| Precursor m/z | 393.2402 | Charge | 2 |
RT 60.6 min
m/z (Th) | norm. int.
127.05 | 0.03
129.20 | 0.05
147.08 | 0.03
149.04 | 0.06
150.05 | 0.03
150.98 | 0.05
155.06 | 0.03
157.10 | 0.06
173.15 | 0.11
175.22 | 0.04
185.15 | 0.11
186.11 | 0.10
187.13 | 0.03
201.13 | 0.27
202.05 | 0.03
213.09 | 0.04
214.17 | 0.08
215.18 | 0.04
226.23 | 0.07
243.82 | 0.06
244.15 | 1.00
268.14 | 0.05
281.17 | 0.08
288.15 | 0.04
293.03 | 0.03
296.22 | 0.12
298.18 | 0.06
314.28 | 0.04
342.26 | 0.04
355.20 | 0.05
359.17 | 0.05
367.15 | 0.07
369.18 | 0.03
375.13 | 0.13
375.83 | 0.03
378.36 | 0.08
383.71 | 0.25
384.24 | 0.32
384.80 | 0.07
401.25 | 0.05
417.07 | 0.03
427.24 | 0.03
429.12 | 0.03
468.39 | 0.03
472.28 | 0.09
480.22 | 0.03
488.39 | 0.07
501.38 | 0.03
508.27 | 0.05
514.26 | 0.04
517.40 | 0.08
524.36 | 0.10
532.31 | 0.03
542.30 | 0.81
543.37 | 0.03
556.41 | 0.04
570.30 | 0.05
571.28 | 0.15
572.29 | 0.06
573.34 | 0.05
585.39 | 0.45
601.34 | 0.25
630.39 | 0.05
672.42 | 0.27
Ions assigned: {"147.08": "y1", "244.15": "y2", "359.17": "y3", "472.28": "y4", "585.39": "y5", "672.42": "y6", "201.13": "b2", "314.28": "b3", "427.24": "b4", "542.30": "b5", "296.22": "b3-H2O", "524.36": "b5-H2O", "173.15": "a2", "384.24": "parent-H2O++", "543.37": "b5 isotope"}
Peptide call: ISLLDPK
ID confidence: leaning
Could also be: LSLLDPK, doubtful
Neutral mass: 784.466 Da

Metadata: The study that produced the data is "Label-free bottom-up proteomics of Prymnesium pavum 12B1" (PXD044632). This one is from Prymnesium parvum. Recorded for this sample: strain: 12B1; material: lyophilized cell pellet; extract: tryptic peptides (urea/SDS lysate). enzyme=trypsin. These are CID spectra acquired on Orbitrap Fusion. Expect fragment mass errors of up to 0.5 m/z.